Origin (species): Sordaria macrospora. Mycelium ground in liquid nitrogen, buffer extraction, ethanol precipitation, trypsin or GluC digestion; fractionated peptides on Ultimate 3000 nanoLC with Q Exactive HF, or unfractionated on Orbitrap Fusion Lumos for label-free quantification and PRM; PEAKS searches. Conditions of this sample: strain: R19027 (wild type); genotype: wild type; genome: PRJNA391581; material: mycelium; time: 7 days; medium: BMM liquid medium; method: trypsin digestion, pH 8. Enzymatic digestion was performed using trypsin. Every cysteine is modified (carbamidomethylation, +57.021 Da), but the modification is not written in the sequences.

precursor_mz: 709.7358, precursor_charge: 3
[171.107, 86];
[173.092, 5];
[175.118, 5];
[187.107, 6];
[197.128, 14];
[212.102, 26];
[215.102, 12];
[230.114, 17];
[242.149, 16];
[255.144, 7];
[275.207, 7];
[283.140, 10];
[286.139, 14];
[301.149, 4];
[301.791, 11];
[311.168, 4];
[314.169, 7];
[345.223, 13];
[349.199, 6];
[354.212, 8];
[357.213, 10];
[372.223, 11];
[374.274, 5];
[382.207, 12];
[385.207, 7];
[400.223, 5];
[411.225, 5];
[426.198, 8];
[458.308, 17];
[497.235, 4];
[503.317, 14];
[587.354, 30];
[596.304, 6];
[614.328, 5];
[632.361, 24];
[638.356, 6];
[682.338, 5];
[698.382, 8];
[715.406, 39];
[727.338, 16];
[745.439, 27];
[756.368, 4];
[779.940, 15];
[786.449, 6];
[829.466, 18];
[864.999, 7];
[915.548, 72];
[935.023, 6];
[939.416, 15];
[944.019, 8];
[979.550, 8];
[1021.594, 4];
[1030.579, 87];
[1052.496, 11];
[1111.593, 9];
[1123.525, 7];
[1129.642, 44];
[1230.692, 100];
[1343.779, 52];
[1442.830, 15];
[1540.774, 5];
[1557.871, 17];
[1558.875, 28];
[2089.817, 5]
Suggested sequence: GLAGTAVDVLTVDGLLEEVKK (prob. 0.99)
Precursor error: +1.0 ppm
Explained intensity: 59%
Bonds covered: 14 of 20
Protein: Peptidase M20 domain-containing protein 2 (SMACR_07765, A0A8S8ZP68)
Protein positions: 431-451
Precursor neutral mass: 2126.186 Da
Residues the ladder does not order: G1-A3, G4-T5, A6-V7, G14-L15
Assignments: 1230.69 = y11 | 1030.58 = y9 | 915.55 = y8 | 1343.78 = y12 | 1129.64 = y10 | 1558.88 = y14 13C | 745.44 = y6 | 212.10 = int(AGT-H2O) | 632.36 = y5 | 1557.87 = y14 | 230.11 = int(AGT) | 242.15 = b3 | 1442.83 = y13 | 286.14 = int(AVD) | 503.32 = y4 | 382.21 = b5-H2O | 215.10 = int(VD) | 372.22 = a5 | 357.21 = int(EVK) | 275.21 = y2 | 385.21 = int(AVDV) | 314.17 = int(VDV) | 187.11 = int(VD-CO) | 400.22 = b5 | 173.09 = int(TA) | 374.27 = y3 | 301.15 = int(AGTA)